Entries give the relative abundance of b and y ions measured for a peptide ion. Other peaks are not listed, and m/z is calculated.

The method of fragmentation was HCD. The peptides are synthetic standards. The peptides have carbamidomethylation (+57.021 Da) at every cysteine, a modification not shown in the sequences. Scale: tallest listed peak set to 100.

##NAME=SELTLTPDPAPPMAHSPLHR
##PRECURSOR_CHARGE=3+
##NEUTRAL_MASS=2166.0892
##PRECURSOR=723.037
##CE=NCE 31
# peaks
175.119 = 11 (y1) | 217.082 = 25 (b2) | 330.166 = 9 (b3) | 431.214 = 10 (b4) | 474.745 = 1 (y8++) | 523.272 = 8 (y9++) | 544.298 = 3 (b5) | 571.798 = 100 (y10++) | 607.317 = 6 (y11++) | 609.347 = 9 (y5)
645.345 = 4 (b6) | 655.843 = 46 (y12++) | 713.356 = 5 (y13++) | 746.406 = 6 (y6) | 761.883 = 27 (y14++) | 812.407 = 15 (y15++) | 817.443 = 5 (y7) | 868.949 = 3 (y16++) | 919.473 = 4 (y17++) | 948.483 = 3 (y8)
954.478 = 2 (b9) | 1045.536 = 11 (y9) | 1142.589 = 32 (y10) | 1213.626 = 2 (y11) | 1219.620 = 3 (b12) | 1310.679 = 6 (y12)

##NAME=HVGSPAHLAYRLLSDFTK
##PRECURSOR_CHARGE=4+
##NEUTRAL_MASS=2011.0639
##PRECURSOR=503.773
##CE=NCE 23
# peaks
147.113 = 17 (y1) | 237.135 = 39 (b2) | 239.624 = 2 (b5++) | 248.160 = 3 (y2) | 343.672 = 85 (b7++) | 381.188 = 10 (b4) | 395.229 = 27 (y3) | 400.214 = 29 (b8++) | 435.733 = 9 (b9++) | 472.602 = 3 (b13+++)
488.605 = 61 (y12+++) | 539.955 = 56 (b15+++) | 544.635 = 24 (y14+++) | 549.278 = 53 (b6) | 571.814 = 7 (y9++) | 573.646 = 6 (y15+++) | 588.978 = 13 (b16+++) | 592.653 = 100 (y16+++) | 597.288 = 3 (y5) | 607.332 = 72 (y10++)
622.660 = 21 (b17+++) | 625.676 = 54 (y17+++) | 663.874 = 90 (y11++) | 732.404 = 25 (y12++) | 767.922 = 7 (y13++) | 809.428 = 11 (b15++) | 816.449 = 6 (y14++) | 882.963 = 10 (b16++)

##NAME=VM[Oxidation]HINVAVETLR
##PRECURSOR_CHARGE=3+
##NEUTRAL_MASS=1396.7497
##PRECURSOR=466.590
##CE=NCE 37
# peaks
175.119 = 49 (y1) | 247.111 = 2 (b2) | 288.203 = 12 (y2) | 306.152 = 36 (b5++) | 355.686 = 5 (b6++) | 384.170 = 32 (b3) | 389.251 = 48 (y3) | 497.254 = 19 (b4) | 518.293 = 88 (y4) | 611.297 = 60 (b5)
617.362 = 100 (y5) | 688.399 = 44 (y6) | 710.365 = 23 (b6) | 781.403 = 8 (b7) | 787.467 = 5 (y7) | 901.510 = 4 (y8) | 1014.594 = 2 (y9)

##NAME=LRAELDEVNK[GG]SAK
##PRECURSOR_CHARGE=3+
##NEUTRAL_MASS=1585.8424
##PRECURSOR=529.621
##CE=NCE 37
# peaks
147.113 = 20 (y1) | 218.150 = 10 (y2) | 235.640 = 3 (b4++) | 270.192 = 6 (b2) | 274.164 = 1 (y4++) | 305.182 = 27 (y3) | 341.230 = 3 (b3) | 349.695 = 3 (b6++) | 414.217 = 1 (b7++) | 470.272 = 53 (b4)
547.320 = 25 (y4) | 583.356 = 21 (b5) | 659.336 = 2 (y11++) | 661.363 = 53 (y5) | 698.383 = 100 (b6) | 760.431 = 15 (y6) | 827.426 = 74 (b7) | 889.474 = 4 (y7) | 926.494 = 6 (b8) | 1004.501 = 2 (y8)
1040.537 = 5 (b9)

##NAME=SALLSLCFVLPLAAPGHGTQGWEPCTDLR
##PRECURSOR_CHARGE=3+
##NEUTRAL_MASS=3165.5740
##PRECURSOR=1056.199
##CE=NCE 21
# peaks
175.119 = 3 (y1) | 272.160 = 29 (b3) | 288.203 = 7 (y2) | 385.245 = 19 (b4) | 472.277 = 12 (b5) | 585.361 = 14 (b6) | 745.391 = 8 (b7) | 761.361 = 8 (y6) | 855.886 = 22 (y15++) | 890.404 = 4 (y7)
891.405 = 12 (y16++) | 892.460 = 11 (b8) | 926.923 = 6 (y17++) | 983.465 = 3 (y18++) | 991.528 = 19 (b9) | 1031.992 = 100 (y19++) | 1088.534 = 49 (y20++) | 1104.612 = 15 (b10) | 1138.068 = 28 (y21++) | 1211.602 = 31 (y22++)
1291.618 = 47 (y23++) | 1348.160 = 14 (y24++) | 1391.676 = 31 (y25++) | 1448.218 = 4 (y26++)

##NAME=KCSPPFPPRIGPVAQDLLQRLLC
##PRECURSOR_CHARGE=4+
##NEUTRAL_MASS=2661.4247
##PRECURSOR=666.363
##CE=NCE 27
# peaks
179.048 = 66 (y1) | 285.639 = 5 (b5++) | 292.133 = 19 (y2) | 376.165 = 2 (b3) | 401.734 = 4 (y6++) | 407.699 = 4 (b7++) | 473.218 = 3 (b4) | 502.275 = 3 (b14+++) | 544.961 = 3 (b15+++) | 561.318 = 10 (y4)
583.303 = 7 (b16+++) | 619.329 = 9 (b11++) | 689.376 = 30 (y5) | 717.390 = 33 (b13++) | 752.908 = 29 (b14++) | 753.412 = 37 (b20+++) | 791.107 = 44 (b21+++) | 792.107 = 10 (y21+++) | 802.460 = 30 (y6) | 816.938 = 6 (b15++)
828.802 = 100 (b22+++) | 874.451 = 50 (b16++) | 915.544 = 6 (y7) | 930.993 = 20 (b17++) | 987.535 = 4 (b18++) | 1030.571 = 6 (y8)